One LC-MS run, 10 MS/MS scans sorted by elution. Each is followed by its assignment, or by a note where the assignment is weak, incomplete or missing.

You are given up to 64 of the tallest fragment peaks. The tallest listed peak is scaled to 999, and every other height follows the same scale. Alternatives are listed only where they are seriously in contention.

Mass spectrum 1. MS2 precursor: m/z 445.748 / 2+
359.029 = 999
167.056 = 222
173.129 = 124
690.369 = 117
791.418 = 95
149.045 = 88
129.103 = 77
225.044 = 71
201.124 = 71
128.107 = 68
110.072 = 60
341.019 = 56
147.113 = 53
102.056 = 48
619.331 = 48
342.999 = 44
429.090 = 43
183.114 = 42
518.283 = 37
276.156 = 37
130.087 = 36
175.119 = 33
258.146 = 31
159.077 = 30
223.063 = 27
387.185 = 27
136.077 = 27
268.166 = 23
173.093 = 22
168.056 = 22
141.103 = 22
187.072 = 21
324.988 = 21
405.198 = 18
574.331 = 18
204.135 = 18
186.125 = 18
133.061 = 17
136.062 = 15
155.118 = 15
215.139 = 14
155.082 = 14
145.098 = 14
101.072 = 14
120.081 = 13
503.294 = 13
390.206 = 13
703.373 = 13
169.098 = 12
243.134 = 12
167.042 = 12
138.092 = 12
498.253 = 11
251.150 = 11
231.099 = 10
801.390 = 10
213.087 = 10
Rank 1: VTATLEEK - almost certain
Calculated mass: 889.4757 Da; Share of listed intensity explained: 28%; Measured neutral mass: 889.481 Da; Order not fixed by the main ion series: none
What each peak is:
147.11: y1+
276.16: y2+
405.20: y3+
518.28: y4+
619.33: y5+
690.37: y6+
791.42: y7+
201.12: b2+
129.10: y1-H2O+
130.09: y1-NH3+
258.15: y2-H2O+
387.19: y3-H2O+
183.11: b2-H2O+
173.13: a2+
102.06: imm(E)

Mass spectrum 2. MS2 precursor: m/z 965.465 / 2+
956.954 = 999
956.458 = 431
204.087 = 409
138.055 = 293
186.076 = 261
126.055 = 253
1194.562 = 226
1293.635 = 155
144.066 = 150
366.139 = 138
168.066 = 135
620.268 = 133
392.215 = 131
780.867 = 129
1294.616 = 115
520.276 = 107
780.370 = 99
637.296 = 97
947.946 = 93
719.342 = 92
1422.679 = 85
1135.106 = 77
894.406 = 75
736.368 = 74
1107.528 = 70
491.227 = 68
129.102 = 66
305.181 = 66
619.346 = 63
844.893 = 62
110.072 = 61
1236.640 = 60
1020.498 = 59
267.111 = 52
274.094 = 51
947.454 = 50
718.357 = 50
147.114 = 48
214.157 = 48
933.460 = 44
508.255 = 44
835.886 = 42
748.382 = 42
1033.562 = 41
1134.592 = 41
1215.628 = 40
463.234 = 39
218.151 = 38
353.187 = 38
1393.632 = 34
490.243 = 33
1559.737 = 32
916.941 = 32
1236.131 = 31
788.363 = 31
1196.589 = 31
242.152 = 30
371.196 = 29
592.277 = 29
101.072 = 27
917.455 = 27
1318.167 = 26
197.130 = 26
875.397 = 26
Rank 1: QIEHEVSSSGQEVQSSAK - almost certain
Calculated mass: 1928.9076 Da; Share of listed intensity explained: 60%; Measured neutral mass: 1928.915 Da; Order not fixed by the main ion series: Q1-I2, G10-Q11
What each peak is:
147.11: y1+
218.15: y2+
305.18: y3+
392.22: y4+
520.28: y5+
619.35: y6+
748.38: y7+
933.46: y9+
1020.50: y10+
1107.53: y11+
1194.56: y12+
1293.64: y13+
1422.68: y14+
1559.74: y15+
780.37: y15++
844.89: y16++
242.15: b2+
371.20: b3+
508.26: b4+
637.30: b5+
736.37: b6+
129.10: y1-H2O+
835.89: y16-H2O++
353.19: b3-H2O+
490.24: b4-H2O+
491.23: b4-NH3+
620.27: b5-NH3+
718.36: b6-H2O+
719.34: b6-NH3+
1393.63: b13-NH3+
101.07: a1+
214.16: a2+
956.46: prec-H2O++
956.95: prec-NH3++
267.11: int. EH
110.07: imm(H)
780.87: y15++ isotope

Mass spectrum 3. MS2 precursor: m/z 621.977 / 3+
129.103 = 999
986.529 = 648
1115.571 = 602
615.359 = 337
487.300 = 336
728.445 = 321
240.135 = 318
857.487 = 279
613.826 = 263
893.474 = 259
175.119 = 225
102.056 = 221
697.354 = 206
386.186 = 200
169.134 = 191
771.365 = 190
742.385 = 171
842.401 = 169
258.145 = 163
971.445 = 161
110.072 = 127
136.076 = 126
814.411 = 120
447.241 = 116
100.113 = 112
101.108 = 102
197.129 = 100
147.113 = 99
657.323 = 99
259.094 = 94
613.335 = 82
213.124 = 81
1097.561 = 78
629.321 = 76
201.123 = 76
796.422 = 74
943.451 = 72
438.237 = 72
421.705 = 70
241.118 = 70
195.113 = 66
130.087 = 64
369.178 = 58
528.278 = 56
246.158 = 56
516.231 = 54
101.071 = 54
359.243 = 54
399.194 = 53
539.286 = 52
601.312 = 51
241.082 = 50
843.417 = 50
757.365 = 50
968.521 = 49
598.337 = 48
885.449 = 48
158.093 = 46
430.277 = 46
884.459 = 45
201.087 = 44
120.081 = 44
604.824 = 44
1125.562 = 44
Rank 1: LRED[Methyl]ENAEPVGTTYQK - less likely; or LR[Methyl]EDENAEPVGTTYQK - less likely; or LRE[Methyl]DENAEPVGTTYQK - less likely
These differ only in where the modification sits.
Measured neutral mass: 1862.909 Da
What each peak is, assuming the first:
147.11: y1+
438.24: y3+
539.29: y4+
697.35: y6+
796.42: y7+
893.47: y8+
447.24: y8++
528.28: b4+
657.32: b5+
771.37: b6+
386.19: b6++
842.40: b7+
421.71: b7++
971.45: b8+
129.10: y1-H2O+
130.09: y1-NH3+
258.15: y2-NH3+
814.41: a7+
943.45: a8+
101.07: imm(Q)
101.11: imm(K)
102.06: imm(E)
136.08: imm(Y)

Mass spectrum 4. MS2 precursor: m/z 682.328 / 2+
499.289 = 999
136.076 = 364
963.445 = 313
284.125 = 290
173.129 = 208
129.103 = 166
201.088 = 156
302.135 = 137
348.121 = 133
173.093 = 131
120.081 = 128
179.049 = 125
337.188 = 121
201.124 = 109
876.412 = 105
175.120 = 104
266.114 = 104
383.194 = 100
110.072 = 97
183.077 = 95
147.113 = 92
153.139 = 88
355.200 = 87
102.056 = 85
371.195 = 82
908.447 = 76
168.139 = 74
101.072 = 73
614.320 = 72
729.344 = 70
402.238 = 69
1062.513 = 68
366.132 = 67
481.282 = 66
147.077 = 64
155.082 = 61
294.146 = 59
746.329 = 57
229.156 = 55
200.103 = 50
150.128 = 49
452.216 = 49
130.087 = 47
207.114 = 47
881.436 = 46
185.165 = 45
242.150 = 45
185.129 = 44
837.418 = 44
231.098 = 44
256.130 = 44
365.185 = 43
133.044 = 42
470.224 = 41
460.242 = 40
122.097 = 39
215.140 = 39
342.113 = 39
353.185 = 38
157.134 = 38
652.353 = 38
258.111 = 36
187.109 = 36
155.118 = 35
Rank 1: EATVSFDDPPSAK - almost certain
Calculated mass: 1362.6303 Da; Share of listed intensity explained: 54%; Measured neutral mass: 1362.641 Da; Order not fixed by the main ion series: E1-A2, P10-A12
What each peak is:
147.11: y1+
402.24: y4+
499.29: y5+
614.32: y6+
729.34: y7+
876.41: y8+
963.45: y9+
1062.51: y10+
201.09: b2+
302.14: b3+
129.10: y1-H2O+
130.09: y1-NH3+
201.12: y2-NH3+
481.28: y5-H2O+
183.08: b2-H2O+
284.13: b3-H2O+
383.19: b4-H2O+
470.22: b5-H2O+
102.06: a1+
173.09: a2+
187.11: int. VS
256.13: int. PSA
353.19: int. PPSA
120.08: imm(F)

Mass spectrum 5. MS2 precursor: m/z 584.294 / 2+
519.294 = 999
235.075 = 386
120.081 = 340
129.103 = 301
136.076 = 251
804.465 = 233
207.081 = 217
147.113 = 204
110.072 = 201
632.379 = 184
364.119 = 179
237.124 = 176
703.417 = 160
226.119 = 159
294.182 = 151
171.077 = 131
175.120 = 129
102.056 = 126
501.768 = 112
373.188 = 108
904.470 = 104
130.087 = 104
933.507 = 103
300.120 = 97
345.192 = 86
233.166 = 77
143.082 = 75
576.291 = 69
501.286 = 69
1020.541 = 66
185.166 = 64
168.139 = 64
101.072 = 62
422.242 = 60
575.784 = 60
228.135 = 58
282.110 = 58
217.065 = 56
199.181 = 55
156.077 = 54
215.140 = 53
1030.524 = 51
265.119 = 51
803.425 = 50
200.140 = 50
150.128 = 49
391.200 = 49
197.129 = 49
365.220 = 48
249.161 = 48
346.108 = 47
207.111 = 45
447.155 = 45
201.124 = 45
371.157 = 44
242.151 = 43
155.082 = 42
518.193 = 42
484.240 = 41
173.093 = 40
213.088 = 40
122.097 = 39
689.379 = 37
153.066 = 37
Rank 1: M[Oxidation]SETALPGAFK - almost certain
Calculated mass: 1166.5642 Da; Share of listed intensity explained: 66%; Measured neutral mass: 1166.573 Da; Order not fixed by the main ion series: none
What each peak is:
147.11: y1+
294.18: y2+
365.22: y3+
422.24: y4+
519.29: y5+
632.38: y6+
703.42: y7+
804.47: y8+
933.51: y9+
1020.54: y10+
235.08: b2+
364.12: b3+
129.10: y1-H2O+
130.09: y1-NH3+
501.77: y10-H2O++
171.08: b2-CH4SO+
217.07: b2-H2O+
300.12: b3-CH4SO+
346.11: b3-H2O+
447.16: b4-H2O+
518.19: b5-H2O+
207.08: a2+
575.78: prec-NH3++
155.08: int. PG
173.09: int. TA
226.12: int. PGA
373.19: int. PGAF
102.06: imm(E)
120.08: imm(F)

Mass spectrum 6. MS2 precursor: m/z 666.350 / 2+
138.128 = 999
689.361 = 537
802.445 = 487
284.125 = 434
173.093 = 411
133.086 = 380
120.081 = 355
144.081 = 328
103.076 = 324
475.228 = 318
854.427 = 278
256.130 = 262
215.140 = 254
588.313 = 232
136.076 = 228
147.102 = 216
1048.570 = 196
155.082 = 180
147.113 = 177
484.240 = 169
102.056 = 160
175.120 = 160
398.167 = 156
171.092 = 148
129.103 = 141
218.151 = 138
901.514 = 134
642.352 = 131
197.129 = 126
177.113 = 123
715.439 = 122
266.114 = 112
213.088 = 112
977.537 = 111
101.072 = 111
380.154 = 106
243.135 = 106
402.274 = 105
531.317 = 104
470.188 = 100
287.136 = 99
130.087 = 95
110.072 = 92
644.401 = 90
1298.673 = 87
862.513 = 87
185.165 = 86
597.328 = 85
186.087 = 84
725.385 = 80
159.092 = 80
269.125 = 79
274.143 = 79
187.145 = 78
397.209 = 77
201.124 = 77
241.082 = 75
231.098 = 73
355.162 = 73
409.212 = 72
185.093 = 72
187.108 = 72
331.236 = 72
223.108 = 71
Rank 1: [Delta:H(2)C(2)]-EQADFALEALAK - about even; or [Delta:H(2)C(2)]-EQADFAIEALAK - about even
Mass alone cannot separate the I and L versions.
Measured neutral mass: 1330.685 Da
What each peak is, assuming the first:
147.11: y1+
218.15: y2+
331.24: y3+
402.27: y4+
531.32: y5+
644.40: y6+
715.44: y7+
862.51: y8+
977.54: y9+
1048.57: y10+
284.13: b2+
355.16: b3+
470.19: b4+
129.10: y1-H2O+
130.09: y1-NH3+
201.12: y2-NH3+
266.11: b2-H2O+
256.13: a2+
101.07: imm(Q)
102.06: imm(E)
120.08: imm(F)

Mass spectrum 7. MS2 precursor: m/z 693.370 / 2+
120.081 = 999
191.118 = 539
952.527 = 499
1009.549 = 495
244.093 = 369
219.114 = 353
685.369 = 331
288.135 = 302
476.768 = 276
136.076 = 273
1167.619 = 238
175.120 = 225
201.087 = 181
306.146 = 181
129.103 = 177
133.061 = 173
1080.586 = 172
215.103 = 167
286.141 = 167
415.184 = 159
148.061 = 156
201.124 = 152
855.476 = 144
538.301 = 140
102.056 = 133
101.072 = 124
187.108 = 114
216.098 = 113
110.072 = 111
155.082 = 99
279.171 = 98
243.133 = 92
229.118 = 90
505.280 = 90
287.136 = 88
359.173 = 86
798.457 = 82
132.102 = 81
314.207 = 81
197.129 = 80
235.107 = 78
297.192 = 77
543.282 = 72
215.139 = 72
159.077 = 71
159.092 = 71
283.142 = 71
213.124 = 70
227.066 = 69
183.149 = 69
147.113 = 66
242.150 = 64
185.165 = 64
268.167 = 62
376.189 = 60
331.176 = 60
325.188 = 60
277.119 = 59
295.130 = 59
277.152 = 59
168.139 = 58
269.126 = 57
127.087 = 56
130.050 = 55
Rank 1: AFSAGPGLFSYIR - almost certain
Calculated mass: 1384.7139 Da; Share of listed intensity explained: 60%; Measured neutral mass: 1384.725 Da; Order not fixed by the main ion series: A1-F2, S10-I12
What each peak is:
175.12: y1+
538.30: y4+
685.37: y5+
798.46: y6+
855.48: y7+
952.53: y8+
476.77: y8++
1009.55: y9+
505.28: y9++
1080.59: y10+
1167.62: y11+
219.11: b2+
306.15: b3+
288.14: b3-H2O+
359.17: b4-H2O+
191.12: a2+
127.09: int. GP-CO
155.08: int. GP
159.08: int. SA
216.10: int. SAG
235.11: int. FS
268.17: int. PGL
283.14: int. AGPG
325.19: int. GPGL
120.08: imm(F)
136.08: imm(Y)

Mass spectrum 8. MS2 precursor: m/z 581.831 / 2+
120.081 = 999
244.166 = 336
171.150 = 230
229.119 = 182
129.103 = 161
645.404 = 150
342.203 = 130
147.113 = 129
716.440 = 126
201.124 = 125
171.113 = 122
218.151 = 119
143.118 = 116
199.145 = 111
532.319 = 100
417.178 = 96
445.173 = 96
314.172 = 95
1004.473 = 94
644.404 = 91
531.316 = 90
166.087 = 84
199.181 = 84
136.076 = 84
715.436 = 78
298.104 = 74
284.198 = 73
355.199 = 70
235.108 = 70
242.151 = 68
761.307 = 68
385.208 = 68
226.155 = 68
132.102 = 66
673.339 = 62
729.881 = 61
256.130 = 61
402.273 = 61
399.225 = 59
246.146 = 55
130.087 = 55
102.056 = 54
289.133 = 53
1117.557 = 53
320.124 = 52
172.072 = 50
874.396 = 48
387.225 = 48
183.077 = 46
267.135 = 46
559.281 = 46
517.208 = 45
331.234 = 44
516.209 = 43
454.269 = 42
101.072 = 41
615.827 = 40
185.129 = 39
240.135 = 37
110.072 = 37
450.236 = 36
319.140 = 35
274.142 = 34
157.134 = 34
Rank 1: VVSSVLQFGNI - more likely than not
Measured neutral mass: 1161.647 Da
What each peak is:
132.10: y1+
246.15: y2+
450.24: y4+
199.15: b2+
229.12: y2-NH3+
355.20: b4-H2O+
454.27: b5-H2O+
171.15: a2+
256.13: int. VSS-H2O
274.14: int. VSS
319.14: int. FGN
387.23: int. SSVL
101.07: imm(Q)
120.08: imm(F)

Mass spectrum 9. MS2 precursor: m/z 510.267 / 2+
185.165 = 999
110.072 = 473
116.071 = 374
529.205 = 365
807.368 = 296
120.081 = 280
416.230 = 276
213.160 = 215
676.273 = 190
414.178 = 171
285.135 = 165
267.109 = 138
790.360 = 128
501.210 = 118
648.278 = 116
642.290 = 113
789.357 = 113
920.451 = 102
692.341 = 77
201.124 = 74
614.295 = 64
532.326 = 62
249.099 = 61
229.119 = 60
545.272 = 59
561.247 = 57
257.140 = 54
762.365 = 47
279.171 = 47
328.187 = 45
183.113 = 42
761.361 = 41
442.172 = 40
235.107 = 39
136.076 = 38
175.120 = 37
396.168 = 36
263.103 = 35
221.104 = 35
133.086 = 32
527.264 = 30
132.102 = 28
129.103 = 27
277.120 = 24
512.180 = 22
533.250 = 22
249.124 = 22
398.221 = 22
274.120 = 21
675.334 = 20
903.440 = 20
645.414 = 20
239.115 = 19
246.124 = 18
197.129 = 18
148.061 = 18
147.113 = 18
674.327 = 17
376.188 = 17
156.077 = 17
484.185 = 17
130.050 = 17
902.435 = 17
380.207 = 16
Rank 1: VLDFEHFL - almost certain
Calculated mass: 1018.5124 Da; Share of listed intensity explained: 71%; Measured neutral mass: 1018.519 Da; Order not fixed by the main ion series: none
What each peak is:
132.10: y1+
279.17: y2+
416.23: y3+
545.27: y4+
692.34: y5+
807.37: y6+
920.45: y7+
213.16: b2+
328.19: b3+
398.22: y3-H2O+
527.26: y4-H2O+
674.33: y5-H2O+
789.36: y6-H2O+
902.44: y7-H2O+
185.17: a2+
201.12: int. LD-CO
229.12: int. LD
235.11: int. DF-CO
239.12: int. EH-CO
249.10: int. EH-H2O
249.12: int. FE-CO
257.14: int. HF-CO
263.10: int. DF
267.11: int. EH
277.12: int. FE
285.14: int. HF
376.19: int. LDF
396.17: int. FEH-H2O
414.18: int. FEH
529.21: int. DFEH
561.25: int. FEHF
110.07: imm(H)
120.08: imm(F)

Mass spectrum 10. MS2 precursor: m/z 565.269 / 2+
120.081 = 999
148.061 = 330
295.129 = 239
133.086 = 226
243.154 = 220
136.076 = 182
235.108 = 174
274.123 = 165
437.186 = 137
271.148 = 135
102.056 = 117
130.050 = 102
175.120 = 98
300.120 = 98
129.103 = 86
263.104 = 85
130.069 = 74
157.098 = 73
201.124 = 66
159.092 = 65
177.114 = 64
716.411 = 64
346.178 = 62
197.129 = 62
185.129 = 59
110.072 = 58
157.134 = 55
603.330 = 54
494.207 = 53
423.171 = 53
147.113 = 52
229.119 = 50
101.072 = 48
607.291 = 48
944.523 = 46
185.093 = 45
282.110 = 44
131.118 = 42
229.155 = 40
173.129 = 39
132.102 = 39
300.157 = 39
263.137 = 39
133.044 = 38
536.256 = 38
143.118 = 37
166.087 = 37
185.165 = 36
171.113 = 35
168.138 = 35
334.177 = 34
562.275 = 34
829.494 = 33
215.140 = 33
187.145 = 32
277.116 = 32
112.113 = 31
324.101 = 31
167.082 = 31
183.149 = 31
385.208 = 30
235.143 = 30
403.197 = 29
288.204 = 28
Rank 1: LC[Carbamidomethyl]YVALDFE - almost certain
Calculated mass: 1128.5161 Da; Share of listed intensity explained: 59%; Measured neutral mass: 1128.523 Da; Order not fixed by the main ion series: L1-C2, L6-D7
What each peak is:
148.06: y1+
295.13: y2+
274.12: b2+
437.19: b3+
536.26: b4+
607.29: b5+
130.05: y1-H2O+
277.12: y2-H2O+
143.12: int. VA-CO
157.13: int. AL-CO
171.11: int. VA
185.13: int. AL
201.12: int. LD-CO
229.12: int. LD
235.11: int. DF-CO
235.14: int. YV-CO
263.10: int. DF
263.14: int. YV
300.16: int. ALD
324.10: int. C[Carbamidomethyl]Y
334.18: int. YVA
423.17: int. C[Carbamidomethyl]YV
494.21: int. C[Carbamidomethyl]YVA
102.06: imm(E)
120.08: imm(F)
133.04: imm(C(cam))
136.08: imm(Y)

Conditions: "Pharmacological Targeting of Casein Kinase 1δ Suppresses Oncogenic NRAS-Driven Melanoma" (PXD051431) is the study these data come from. Derived from Homo sapiens. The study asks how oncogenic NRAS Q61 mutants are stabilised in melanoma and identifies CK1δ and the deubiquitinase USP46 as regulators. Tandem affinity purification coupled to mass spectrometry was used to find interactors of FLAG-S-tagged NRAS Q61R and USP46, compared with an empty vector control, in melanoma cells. Sample conditions: strain: SK-MEL-103; material: cells; treatment: bait: FLAG-S-NRAS Q61R; extract: tandem affinity purification (anti-FLAG then S-protein). For digestion, trypsin was used. MS instrument: Q Exactive | fragmentation: HCD.